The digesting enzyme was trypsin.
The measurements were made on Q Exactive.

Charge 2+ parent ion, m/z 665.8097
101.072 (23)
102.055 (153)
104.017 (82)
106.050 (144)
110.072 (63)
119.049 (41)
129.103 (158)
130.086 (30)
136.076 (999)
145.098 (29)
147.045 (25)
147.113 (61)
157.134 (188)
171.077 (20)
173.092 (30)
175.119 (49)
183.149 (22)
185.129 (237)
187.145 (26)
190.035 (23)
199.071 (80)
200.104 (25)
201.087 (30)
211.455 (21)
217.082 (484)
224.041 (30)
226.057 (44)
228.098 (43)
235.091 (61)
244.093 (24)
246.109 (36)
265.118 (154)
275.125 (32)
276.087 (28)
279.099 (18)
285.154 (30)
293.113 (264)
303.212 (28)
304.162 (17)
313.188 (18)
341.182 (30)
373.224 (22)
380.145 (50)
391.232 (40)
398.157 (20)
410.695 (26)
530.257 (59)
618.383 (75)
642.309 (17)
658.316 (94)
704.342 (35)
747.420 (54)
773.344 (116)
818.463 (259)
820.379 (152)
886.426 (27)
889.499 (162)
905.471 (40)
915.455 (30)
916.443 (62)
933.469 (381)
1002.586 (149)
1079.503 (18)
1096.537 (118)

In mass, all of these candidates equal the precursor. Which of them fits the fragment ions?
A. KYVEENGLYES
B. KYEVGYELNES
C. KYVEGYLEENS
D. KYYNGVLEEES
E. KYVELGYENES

The answer is KYVEENGLYES, option A. Matched b and y ion counts: 8 for A, 3 for B, 2 for C, 3 for D and 4 for E.

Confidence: 99%
Peak annotations: imm(E) 102.055; y1 106.050; imm(Y) 136.076; y2-H2O 217.082; y2 235.091; internal EN 244.093; internal YE-CO 265.118; internal NGL 285.154; internal YE 293.113; b3-H2O 373.224; y3-H2O 380.145; b3 391.232; y3 398.157; b7^2 410.695; b7 820.379; a8 905.471; b8-H2O 915.455; b8-NH3 916.443; b8 933.469; b9-NH3 1079.503; b9 1096.537